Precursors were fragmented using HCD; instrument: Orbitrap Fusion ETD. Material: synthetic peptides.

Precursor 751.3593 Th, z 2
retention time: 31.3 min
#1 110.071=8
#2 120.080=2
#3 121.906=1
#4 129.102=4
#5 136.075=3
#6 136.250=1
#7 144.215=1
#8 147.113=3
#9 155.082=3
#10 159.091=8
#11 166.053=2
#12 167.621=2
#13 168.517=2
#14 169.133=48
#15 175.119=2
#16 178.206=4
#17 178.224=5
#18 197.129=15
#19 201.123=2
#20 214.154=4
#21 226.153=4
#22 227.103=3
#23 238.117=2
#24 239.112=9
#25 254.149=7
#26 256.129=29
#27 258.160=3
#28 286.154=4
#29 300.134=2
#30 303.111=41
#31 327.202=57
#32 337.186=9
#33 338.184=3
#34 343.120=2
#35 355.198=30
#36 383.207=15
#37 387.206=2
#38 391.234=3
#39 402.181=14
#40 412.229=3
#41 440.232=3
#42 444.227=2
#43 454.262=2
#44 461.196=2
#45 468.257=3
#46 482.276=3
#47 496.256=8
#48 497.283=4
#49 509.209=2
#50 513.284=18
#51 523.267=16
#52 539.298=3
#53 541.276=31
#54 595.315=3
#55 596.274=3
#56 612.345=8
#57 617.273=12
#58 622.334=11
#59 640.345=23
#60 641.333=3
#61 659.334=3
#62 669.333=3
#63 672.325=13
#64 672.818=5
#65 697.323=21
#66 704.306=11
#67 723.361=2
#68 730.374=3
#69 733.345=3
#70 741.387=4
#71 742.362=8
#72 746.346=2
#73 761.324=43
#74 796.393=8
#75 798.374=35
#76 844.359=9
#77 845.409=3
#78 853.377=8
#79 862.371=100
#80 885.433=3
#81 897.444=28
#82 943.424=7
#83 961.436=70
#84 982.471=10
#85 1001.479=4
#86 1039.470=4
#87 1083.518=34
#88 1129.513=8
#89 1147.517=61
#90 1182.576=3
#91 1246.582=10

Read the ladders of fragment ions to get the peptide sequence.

Precursor (2+) at m/z 751.3593: neutral mass 1500.704 Da.

Start at 19.018 (water plus a proton) and follow the y series from the C-terminus:
y1 166.053: +147.035 = M(+15.99)
y2 303.111: +137.058 = H
y3 402.181: +99.070 = V
y5 617.273: +215.092 = a gap (could be N + T, or Q + S, in either order)
y6 704.306: +87.033 = S
y7 761.324: +57.018 = G
y8 862.371: +101.047 = T
y9 961.436: +99.065 = V
y10 1147.517: +186.081 = W
y11 1246.582: +99.065 = V
Step from the last y ion to MH+: 255.13 = a gap, not read here

The b ions, taken from the N-terminus, build up from a proton (1.007):
b? 256.129: +255.122 = a gap, not read here
b? 355.198: +99.069 = V
b? 541.276: +186.078 = W
b? 640.345: +99.069 = V
b? 741.387: +101.042 = T

Result: [gap 255.122]VWVTGS[gap 215.092]VHM(ox), incomplete where a mass is shown.

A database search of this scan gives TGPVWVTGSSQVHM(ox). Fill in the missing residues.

TGP weighs 255.122, for the gap of 255.122.
SQ weighs 215.091, for the gap of 215.092.
Its calculated mass is 1500.703 Da, and the precursor gives 1500.704.

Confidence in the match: secure
Fragment matches: 110.07 imm. H, 155.08 int. GP, 159.09 imm. W, 166.05 y1, 169.13 int. PV-CO, 197.13 int. PV, 201.12 int. VT, 238.12 b3-H2O, 239.11 y2-CH4SO, 254.15 int. GPV, 256.13 b3, 258.16 int. VW-CO, 286.15 int. VW, 303.11 y2, 327.20 a4, 337.19 b4-H2O, 338.18 y3-CH4SO, 355.20 b4, 383.21 int. PVW, 387.21 int. WVT, 402.18 y3, 440.23 int. GPVW, 444.23 int. WVTG, 482.28 int. PVWV, 513.28 a5, 523.27 b5-H2O, 541.28 b5, 612.35 a6, 617.27 y5, 622.33 b6-H2O, 640.35 b6, 672.33 y12²⁺, 672.82 y12²⁺ 13C, 697.32 y7-CH4SO, 704.31 y6, 741.39 b7, 742.36 p-H2O²⁺, 761.32 y7, 798.37 y8-CH4SO, 844.36 y8-H2O, 862.37 y8, 897.44 y9-CH4SO, 943.42 y9-H2O, 961.44 y9, 1083.52 b11-NH3, 1129.51 y10-H2O, 1147.52 y10, 1182.58 b12-NH3, 1246.58 y11